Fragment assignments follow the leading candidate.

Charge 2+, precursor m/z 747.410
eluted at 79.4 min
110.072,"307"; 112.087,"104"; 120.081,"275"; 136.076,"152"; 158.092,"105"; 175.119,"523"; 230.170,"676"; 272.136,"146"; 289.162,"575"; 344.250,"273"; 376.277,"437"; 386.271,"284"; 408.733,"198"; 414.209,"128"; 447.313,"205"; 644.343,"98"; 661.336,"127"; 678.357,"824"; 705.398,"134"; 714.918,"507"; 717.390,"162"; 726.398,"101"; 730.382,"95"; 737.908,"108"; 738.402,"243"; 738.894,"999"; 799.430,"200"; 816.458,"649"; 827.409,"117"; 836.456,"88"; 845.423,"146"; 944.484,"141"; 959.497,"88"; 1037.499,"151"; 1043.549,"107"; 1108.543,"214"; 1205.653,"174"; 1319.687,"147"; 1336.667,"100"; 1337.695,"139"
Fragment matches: immonium R-NH3 at 112.09, immonium F at 120.08, y1-NH3 at 158.09, y1 at 175.12, cleaved tag at 230.17, y2-NH3 at 272.14, y2 at 289.16, b1 at 386.27, b5++ at 408.73, y5-NH3 at 661.34, y5 at 678.36, p-H2O++ at 738.40, p-NH3++ at 738.89, b5-NH3 at 799.43, b5 at 816.46, y8 at 1037.50, y9 at 1108.54, b8 at 1205.65, b9 at 1319.69
Best candidate: (tmt)-RAPFDLFENR [98%]
Mods: a TMT 6/10/11-plex tag on the N-terminus; Elemental formula: C65[13C]4H105N18[15N]O18; Share of listed intensity explained: 65%; Cleavages seen: 5 of 9; Protein match: Heat shock protein HSP 90-alpha (Hsp90aa1, P07901); Taxon: Mus musculus; Measured neutral mass: 1492.805 Da; Residues the ladder does not order: P3-D5, L6-E8

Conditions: Sample: Mus musculus. The sample: material: bone marrow myeloid progenitor cells (Lineage- Sca1- Kit+); genotypes mixed: control (Elp3 floxed) and Elp3-deficient (Elp3 floxed vav-iCre), 3 each. Digestion of the proteins employed trypsin. Spectra were acquired on Q Exactive.